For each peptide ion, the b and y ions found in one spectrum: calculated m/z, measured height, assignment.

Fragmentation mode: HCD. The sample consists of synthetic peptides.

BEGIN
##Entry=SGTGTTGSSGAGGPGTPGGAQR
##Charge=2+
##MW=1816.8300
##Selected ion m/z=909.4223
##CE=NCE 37
mz[145.061] = 2 "b2"
mz[175.119] = 14 "y1"
mz[246.108] = 5 "b3"
mz[303.130] = 5 "b4"
mz[303.178] = 4 "y2"
mz[404.178] = 3 "b5"
mz[431.236] = 6 "y4"
mz[488.258] = 7 "y5"
mz[585.310] = 100 "y6"
mz[686.358] = 9 "y7"
mz[743.379] = 4 "y8"
mz[840.432] = 36 "y9"
mz[897.454] = 23 "y10"
mz[954.475] = 57 "y11"
mz[1025.512] = 16 "y12"
mz[1082.534] = 33 "y13"
mz[1169.566] = 29 "y14"
mz[1256.598] = 22 "y15"
mz[1313.619] = 39 "y16"
mz[1414.667] = 17 "y17"
mz[1515.715] = 4 "y18"
END

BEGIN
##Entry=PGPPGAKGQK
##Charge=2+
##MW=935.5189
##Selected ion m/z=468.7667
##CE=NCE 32
mz[147.113] = 24 "y1"
mz[155.081] = 40 "b2"
mz[252.134] = 6 "b3"
mz[332.193] = 6 "y3"
mz[343.203] = 25 "y7²⁺"
mz[391.730] = 100 "y8²⁺"
mz[420.240] = 21 "y9²⁺"
mz[477.246] = 4 "b6"
mz[588.346] = 9 "y6"
mz[662.362] = 4 "b8"
mz[685.399] = 66 "y7"
mz[782.452] = 16 "y8"
mz[839.473] = 35 "y9"
END

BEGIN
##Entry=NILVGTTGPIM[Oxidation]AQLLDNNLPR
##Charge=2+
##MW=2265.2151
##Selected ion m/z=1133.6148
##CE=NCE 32
mz[175.119] = 36 "y1"
mz[228.134] = 100 "b2"
mz[272.172] = 49 "y2"
mz[341.218] = 67 "b3"
mz[440.287] = 12 "b4"
mz[497.308] = 8 "b5"
mz[499.299] = 11 "y4"
mz[613.342] = 33 "y5"
mz[728.369] = 16 "y6"
mz[784.417] = 8 "y14²⁺"
mz[841.453] = 25 "y7"
mz[954.537] = 16 "y8"
mz[963.509] = 7 "y18²⁺"
mz[1082.595] = 11 "y9"
mz[1153.632] = 16 "y10"
mz[1510.805] = 17 "y13"
mz[1567.826] = 22 "y14"
mz[1826.943] = 13 "y17"
END